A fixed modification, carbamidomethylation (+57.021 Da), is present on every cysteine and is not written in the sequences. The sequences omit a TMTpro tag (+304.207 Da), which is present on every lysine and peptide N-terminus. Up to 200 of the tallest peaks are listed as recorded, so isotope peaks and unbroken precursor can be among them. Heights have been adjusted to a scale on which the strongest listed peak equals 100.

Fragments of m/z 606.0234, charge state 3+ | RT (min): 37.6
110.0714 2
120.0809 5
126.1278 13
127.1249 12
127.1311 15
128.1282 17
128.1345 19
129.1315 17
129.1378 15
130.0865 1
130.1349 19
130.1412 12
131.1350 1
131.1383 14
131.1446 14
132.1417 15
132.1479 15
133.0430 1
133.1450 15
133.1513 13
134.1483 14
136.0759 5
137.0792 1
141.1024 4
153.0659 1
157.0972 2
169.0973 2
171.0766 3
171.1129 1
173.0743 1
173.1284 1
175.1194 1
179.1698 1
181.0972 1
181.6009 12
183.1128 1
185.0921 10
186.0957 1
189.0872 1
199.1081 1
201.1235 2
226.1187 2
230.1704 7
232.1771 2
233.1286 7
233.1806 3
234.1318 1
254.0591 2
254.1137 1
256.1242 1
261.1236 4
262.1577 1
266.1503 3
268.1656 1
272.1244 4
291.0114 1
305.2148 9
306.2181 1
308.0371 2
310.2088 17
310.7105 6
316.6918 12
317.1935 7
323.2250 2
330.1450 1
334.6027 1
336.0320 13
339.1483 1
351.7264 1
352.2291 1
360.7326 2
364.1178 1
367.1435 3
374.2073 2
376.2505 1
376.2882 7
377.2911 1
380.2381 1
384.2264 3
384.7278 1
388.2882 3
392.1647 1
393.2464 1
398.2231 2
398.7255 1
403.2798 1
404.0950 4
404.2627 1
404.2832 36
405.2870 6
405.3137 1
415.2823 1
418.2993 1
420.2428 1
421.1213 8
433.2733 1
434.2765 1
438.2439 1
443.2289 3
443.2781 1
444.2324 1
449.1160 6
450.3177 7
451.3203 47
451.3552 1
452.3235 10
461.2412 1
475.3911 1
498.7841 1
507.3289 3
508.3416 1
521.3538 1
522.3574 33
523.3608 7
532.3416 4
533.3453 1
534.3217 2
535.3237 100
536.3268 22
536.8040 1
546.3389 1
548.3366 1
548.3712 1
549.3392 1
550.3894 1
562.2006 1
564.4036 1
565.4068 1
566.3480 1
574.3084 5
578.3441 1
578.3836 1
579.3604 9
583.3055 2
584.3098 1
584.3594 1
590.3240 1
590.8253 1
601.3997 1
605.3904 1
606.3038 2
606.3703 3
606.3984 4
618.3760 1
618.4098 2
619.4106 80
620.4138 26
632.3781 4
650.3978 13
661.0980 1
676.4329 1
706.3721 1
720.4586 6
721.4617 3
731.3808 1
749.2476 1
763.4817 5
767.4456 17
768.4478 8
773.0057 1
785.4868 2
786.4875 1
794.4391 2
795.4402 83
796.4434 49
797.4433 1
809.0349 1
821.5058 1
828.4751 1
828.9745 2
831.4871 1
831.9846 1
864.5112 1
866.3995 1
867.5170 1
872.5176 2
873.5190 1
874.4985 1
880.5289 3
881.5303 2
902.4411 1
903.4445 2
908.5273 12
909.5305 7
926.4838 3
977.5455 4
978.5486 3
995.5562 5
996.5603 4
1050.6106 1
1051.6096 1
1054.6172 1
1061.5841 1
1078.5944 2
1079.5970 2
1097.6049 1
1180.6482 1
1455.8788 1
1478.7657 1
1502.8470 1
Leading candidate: VMPYISTTPAK (0.99)
Calculated mass: 1815.0461 Da
Matched intensity: 77%
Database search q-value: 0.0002
Observed mass: 1815.048 Da
Cleavage: one end was not made by the enzyme
Fragment annotation:
535.32  b_2
795.44  b_4
619.41  y_3
796.44  b_4 13C
451.32  y_1
404.28  b_1
522.36  y_2
620.41  y_3 13C
536.33  b_2 13C
130.13  reporter
128.13  reporter
310.21  y_3(2+)
129.13  reporter
767.45  a_4
128.13  reporter
129.14  reporter
133.15  reporter
127.13  reporter
132.14  reporter
132.15  reporter
131.14  reporter
134.15  reporter
131.14  reporter
133.15  reporter
126.13  reporter
908.53  b_5
130.14  reporter
127.12  reporter
452.32  y_1 13C
305.21  intact tag
768.45  a_4 13C
909.53  b_5 13C
523.36  y_2 13C
233.13  int(PY-CO)
376.29  a_1
720.46  y_4
310.71  y_3(2+) 13C
405.29  b_1 13C
136.08  imm. Y
995.56  b_6
977.55  b_6-H2O
141.10  int(PA-CO)
632.38  b_3
261.12  int(PY)
996.56  b_6 13C
507.33  a_2
880.53  a_5
721.46  y_4 13C
978.55  b_6-H2O 13C
171.08  int(ST-H2O)
169.10  int(PA)
881.53  a_5 13C
1078.59  b_7-H2O
1079.60  b_7-H2O 13C
201.12  int(IS)
360.73  y_4(2+)
374.21  int(PYI)
821.51  y_5
183.11  int(IS-H2O)
461.24  int(PYIS)
234.13  int(PY-CO) 13C
306.22  intact tag 13C
137.08  imm. Y 13C
601.40  y_3-H2O
392.16  int(MPY)
189.09  int(ST)
173.13  int(IS-CO)
199.11  int(TP)
181.10  int(TP-H2O)
797.44  b_4 13C2
171.11  int(TP-CO)
351.73  y_4-H2O(2+)
377.29  a_1 13C
352.23  y_4-H2O(2+) 13C
131.14  reporter

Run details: This one is from Mus musculus. The sample: multiplex: pooled TMTpro-16plex channels of mixed experimental conditions. Digestion was done with trypsin. Peptides were fragmented with HCD and the spectra were recorded on Orbitrap Eclipse.